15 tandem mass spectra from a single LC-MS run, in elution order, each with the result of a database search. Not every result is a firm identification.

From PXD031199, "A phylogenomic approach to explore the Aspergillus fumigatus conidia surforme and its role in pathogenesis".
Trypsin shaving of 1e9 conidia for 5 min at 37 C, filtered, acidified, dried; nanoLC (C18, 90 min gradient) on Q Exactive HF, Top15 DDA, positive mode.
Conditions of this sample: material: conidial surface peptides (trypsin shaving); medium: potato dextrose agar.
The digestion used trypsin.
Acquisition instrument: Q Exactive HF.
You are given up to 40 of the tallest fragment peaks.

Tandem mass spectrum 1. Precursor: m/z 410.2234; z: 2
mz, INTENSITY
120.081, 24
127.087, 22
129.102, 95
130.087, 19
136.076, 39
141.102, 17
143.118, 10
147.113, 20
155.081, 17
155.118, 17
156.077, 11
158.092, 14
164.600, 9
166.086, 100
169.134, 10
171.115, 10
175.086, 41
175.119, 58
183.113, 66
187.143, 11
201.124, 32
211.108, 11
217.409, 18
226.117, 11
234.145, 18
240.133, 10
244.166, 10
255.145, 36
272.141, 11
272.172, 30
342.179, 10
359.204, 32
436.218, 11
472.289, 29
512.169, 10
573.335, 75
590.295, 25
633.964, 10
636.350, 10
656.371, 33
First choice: no peptide assigned

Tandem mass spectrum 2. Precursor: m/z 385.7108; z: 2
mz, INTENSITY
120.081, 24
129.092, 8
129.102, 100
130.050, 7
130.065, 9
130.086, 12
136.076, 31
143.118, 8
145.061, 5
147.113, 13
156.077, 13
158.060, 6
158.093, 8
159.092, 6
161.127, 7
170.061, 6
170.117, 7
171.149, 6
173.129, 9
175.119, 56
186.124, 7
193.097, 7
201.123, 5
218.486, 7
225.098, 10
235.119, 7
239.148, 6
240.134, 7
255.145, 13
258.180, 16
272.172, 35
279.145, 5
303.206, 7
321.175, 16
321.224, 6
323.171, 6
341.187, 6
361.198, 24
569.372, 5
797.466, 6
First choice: unidentified

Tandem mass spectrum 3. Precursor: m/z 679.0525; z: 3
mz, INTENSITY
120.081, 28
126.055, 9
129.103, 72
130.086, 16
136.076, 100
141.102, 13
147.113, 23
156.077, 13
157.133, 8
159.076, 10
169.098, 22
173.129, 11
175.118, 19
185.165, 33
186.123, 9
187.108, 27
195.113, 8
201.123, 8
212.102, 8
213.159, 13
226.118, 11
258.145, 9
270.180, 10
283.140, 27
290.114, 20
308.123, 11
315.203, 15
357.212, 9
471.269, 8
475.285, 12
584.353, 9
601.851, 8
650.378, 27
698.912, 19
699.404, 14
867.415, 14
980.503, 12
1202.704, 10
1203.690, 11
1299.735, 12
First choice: VLGSPANPPPNAAPRAPLPAK (very likely, 90%)
Ions assigned: 147.113 = y1, 315.203 = y3, 1202.704 = y12, 601.851 = y12(2+), 1299.735 = y13, 650.378 = y13(2+), 698.912 = y14(2+), 213.159 = b2, 270.180 = b3, 357.212 = b4, 129.103 = y1-H2O, 130.086 = y1-NH3, 201.123 = y2-NH3, 185.165 = a2, 258.145 = int(LGS), 283.140 = int(PAN)

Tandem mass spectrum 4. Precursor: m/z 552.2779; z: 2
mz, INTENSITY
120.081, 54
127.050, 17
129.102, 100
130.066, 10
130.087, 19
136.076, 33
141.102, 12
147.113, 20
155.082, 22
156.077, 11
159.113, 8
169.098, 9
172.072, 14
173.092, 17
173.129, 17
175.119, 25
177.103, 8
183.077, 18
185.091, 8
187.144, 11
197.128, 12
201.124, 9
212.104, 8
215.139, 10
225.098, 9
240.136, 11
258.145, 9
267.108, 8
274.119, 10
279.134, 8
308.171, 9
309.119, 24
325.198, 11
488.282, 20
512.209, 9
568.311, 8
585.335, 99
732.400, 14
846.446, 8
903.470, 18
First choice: EAGNFPARLE (near certain, 99%)
Ions assigned: 488.282 = y4, 585.335 = y5, 732.400 = y6, 846.446 = y7, 903.470 = y8, 568.311 = y5-NH3, 183.077 = b2-H2O, 173.092 = a2, 325.198 = int(PAR), 120.081 = immonium F

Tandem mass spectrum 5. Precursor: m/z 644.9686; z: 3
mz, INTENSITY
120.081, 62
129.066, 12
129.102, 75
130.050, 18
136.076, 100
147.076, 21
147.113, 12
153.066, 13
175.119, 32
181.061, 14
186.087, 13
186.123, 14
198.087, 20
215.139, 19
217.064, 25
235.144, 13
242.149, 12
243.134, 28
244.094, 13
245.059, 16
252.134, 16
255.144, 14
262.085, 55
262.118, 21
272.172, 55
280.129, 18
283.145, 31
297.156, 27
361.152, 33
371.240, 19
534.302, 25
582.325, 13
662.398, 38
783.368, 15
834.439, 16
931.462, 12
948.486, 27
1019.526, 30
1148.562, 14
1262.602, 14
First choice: M[+15.9949]NVYFNEANGDKYVPR (near certain, 99%)
Ions assigned: 175.119 = y1, 272.172 = y2, 371.240 = y3, 186.123 = y3(2+), 534.302 = y4, 662.398 = y5, 834.439 = y7, 948.486 = y8, 1019.526 = y9, 1148.562 = y10, 1262.602 = y11, 262.085 = b2, 361.152 = b3, 255.144 = y2-NH3, 931.462 = y8-NH3, 198.087 = b2-CH4SO, 245.059 = b2-NH3, 297.156 = b3-CH4SO, 186.087 = int(AN), 244.094 = int(NE), 262.118 = int(FN), 120.081 = immonium F, 136.076 = immonium Y

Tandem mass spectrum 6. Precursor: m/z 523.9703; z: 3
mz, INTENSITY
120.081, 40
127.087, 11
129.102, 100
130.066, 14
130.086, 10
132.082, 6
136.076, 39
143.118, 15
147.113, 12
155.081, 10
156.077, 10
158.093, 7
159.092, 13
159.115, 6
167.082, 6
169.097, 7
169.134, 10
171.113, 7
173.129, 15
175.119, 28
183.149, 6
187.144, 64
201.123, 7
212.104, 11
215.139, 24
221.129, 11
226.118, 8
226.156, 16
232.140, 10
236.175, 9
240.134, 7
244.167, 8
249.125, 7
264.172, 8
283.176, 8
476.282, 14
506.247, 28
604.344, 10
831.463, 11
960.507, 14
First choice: TILGPKENIQTISR (very likely, 90%)
Ions assigned: 175.119 = y1, 476.282 = y4, 604.344 = y5, 831.463 = y7, 960.507 = y8, 215.139 = b2, 158.093 = y1-NH3, 187.144 = a2, 283.176 = int(GPK)

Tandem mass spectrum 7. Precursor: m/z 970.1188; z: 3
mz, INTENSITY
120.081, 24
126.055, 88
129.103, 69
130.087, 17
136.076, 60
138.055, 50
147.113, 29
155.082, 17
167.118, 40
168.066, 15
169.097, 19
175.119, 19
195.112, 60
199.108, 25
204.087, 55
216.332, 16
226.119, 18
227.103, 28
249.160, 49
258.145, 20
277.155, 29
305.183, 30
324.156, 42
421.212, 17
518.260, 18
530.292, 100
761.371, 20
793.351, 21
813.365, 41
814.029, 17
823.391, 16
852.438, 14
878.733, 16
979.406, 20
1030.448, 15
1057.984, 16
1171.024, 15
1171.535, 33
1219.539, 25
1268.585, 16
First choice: IYPPPPEPAWDADRENGNQGSSPGAGTK (very likely, 90%)
Ions assigned: 147.113 = y1, 305.183 = y3, 530.292 = y6, 761.371 = y9, 823.391 = y17(2+), 1057.984 = y21(2+), 1171.024 = y23(2+), 1219.539 = y24(2+), 277.155 = b2, 129.103 = y1-H2O, 130.087 = y1-NH3, 249.160 = a2, 226.119 = int(PGA), 324.156 = int(PPE), 518.260 = int(PPPPE), 136.076 = immonium Y, 1171.535 = y23(2+) isotope

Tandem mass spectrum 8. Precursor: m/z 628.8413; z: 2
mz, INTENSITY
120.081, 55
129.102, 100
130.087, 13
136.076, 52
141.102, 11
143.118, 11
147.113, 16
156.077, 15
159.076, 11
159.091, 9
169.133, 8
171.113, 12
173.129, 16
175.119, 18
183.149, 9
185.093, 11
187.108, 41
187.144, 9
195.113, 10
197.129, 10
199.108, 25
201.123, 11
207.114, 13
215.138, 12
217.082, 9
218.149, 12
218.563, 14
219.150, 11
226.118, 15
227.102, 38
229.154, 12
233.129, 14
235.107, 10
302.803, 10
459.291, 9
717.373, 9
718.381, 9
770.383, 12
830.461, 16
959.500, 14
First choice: LSPEIEELQAK (near certain, 99%)
Ions assigned: 147.113 = y1, 218.149 = y2, 459.291 = y4, 717.373 = y6, 830.461 = y7, 959.500 = y8, 201.123 = b2, 129.102 = y1-H2O, 130.087 = y1-NH3, 173.129 = a2

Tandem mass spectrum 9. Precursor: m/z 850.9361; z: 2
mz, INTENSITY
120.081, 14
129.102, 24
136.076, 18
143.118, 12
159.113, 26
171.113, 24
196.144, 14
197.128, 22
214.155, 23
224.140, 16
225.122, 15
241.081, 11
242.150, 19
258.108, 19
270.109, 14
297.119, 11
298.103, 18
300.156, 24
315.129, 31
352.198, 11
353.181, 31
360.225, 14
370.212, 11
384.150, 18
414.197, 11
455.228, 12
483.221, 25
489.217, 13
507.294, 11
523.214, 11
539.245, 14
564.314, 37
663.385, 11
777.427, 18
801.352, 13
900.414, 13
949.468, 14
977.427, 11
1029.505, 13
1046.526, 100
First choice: VAEVNAAFDSAHKALSA (toss-up, 60%) or none of these (toss-up, 40%)
Ions assigned: 1046.526 = y10, 171.113 = b2, 300.156 = b3, 1029.505 = y10-NH3, 900.414 = b9-NH3, 143.118 = a2, 414.197 = int(AEVN), 120.081 = immonium F

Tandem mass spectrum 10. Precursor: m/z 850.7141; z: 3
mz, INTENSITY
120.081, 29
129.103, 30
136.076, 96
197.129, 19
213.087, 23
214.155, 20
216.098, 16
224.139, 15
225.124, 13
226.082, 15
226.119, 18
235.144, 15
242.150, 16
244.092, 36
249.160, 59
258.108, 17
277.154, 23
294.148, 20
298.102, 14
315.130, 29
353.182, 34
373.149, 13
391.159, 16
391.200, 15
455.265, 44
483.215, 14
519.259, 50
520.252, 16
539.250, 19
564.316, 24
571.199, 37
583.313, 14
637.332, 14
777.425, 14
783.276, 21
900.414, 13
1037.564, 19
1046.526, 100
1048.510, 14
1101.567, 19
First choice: YLNEFPDPDENDPKDLEPQM[+15.9949]K (very likely, 90%)
Ions assigned: 294.148 = y2, 519.259 = y4, 1101.567 = y9, 277.154 = b2, 391.200 = b3, 129.103 = y1-H2O, 1037.564 = y9-CH4SO, 249.160 = a2, 373.149 = int(NEF-H2O), 391.159 = int(NEF), 571.199 = int(PDEND), 583.313 = int(PKDLE), 120.081 = immonium F, 136.076 = immonium Y

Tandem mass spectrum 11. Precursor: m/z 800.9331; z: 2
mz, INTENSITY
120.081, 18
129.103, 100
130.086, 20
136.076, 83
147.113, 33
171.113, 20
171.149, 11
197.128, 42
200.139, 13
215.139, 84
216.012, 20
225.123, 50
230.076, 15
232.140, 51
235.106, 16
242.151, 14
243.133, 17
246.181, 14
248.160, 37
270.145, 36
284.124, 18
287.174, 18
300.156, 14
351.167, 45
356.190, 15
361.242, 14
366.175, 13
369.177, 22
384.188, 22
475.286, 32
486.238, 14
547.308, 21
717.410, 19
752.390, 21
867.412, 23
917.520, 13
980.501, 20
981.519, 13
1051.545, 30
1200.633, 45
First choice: KASNPADSLGLGELTK (near certain, 99%)
Ions assigned: 147.113 = y1, 248.160 = y2, 361.242 = y3, 547.308 = y5, 717.410 = y7, 917.520 = y9, 1200.633 = y12, 200.139 = b2, 287.174 = b3, 129.103 = y1-H2O, 130.086 = y1-NH3, 270.145 = b3-NH3, 384.188 = b4-NH3, 867.412 = b9-NH3, 284.124 = int(PAD)
Likely also present: ELGSYALDNYTQVK/2 at m/z 800.90, with 243.133 = b2, 246.181 = y2, 300.156 = b3, 475.286 = y4, 752.390 = y6, 980.501 = y8, 1051.545 = y9

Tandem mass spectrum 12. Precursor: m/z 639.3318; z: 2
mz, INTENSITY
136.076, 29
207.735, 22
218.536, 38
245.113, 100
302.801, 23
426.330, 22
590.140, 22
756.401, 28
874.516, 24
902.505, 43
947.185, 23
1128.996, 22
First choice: IAGRYVLEMPE (toss-up, 60%) or none of these (toss-up, 40%)
Ions assigned: 245.113 = y2, 902.505 = b8, 874.516 = a8, 136.076 = immonium Y

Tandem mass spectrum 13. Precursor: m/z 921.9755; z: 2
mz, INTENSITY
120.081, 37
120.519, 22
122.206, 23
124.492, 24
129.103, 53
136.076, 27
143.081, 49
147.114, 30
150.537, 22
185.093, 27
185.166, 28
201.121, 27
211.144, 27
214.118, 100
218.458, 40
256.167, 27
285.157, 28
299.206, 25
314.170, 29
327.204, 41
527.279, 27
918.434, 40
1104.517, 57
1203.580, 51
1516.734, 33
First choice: AAALAELVWSGNRDANGK (very likely, 90%)
Ions assigned: 147.114 = y1, 918.434 = y9, 1104.517 = y10, 1203.580 = y11, 1516.734 = y14, 143.081 = b2, 214.118 = b3, 327.204 = b4, 527.279 = b6, 129.103 = y1-H2O, 299.206 = a4, 256.167 = int(AAL), 314.170 = int(LAE)

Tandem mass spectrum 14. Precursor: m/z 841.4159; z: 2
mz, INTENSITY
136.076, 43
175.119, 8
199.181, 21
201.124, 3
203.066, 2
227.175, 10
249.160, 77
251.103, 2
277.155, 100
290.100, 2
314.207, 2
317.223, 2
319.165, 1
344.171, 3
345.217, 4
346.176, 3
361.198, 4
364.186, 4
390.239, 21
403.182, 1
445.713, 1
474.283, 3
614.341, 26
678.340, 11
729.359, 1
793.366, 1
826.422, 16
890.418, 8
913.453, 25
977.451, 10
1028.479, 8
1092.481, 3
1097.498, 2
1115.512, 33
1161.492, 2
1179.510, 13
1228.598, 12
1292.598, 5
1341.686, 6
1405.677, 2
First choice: YLLISDSPDGM[+15.9949]IWR (near certain, 99%)
Ions assigned: 175.119 = y1, 361.198 = y2, 474.283 = y3, 678.340 = y5, 793.366 = y6, 890.418 = y7, 445.713 = y7(2+), 977.451 = y8, 1092.481 = y9, 1179.510 = y10, 1292.598 = y11, 1405.677 = y12, 277.155 = b2, 390.239 = b3, 344.171 = y2-NH3, 614.341 = y5-CH4SO, 826.422 = y7-CH4SO, 913.453 = y8-CH4SO, 1028.479 = y9-CH4SO, 1115.512 = y10-CH4SO, 1161.492 = y10-H2O, 1228.598 = y11-CH4SO, 1341.686 = y12-CH4SO, 249.160 = a2, 199.181 = int(LL-CO), 201.124 = int(IS), 203.066 = int(SD), 227.175 = int(LL), 290.100 = int(SDS), 314.207 = int(LIS), 403.182 = int(ISDS), 136.076 = immonium Y

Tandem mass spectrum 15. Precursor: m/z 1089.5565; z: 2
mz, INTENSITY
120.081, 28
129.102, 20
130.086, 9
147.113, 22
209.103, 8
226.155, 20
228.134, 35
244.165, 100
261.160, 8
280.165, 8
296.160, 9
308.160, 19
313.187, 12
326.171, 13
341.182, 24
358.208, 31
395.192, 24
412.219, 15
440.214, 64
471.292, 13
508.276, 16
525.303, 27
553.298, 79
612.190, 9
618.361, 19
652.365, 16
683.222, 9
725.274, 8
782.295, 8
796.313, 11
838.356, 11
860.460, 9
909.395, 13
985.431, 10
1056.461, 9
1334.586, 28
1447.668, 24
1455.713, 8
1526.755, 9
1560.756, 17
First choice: M[+15.9949]IQGSRNFPGDDLLVQMIK (toss-up, 60%) or none of these (toss-up, 40%)
Ions assigned: 147.113 = y1, 618.361 = y5, 1334.586 = b12, 1447.668 = b13, 1560.756 = b14, 129.102 = y1-H2O, 130.086 = y1-NH3, 120.081 = immonium F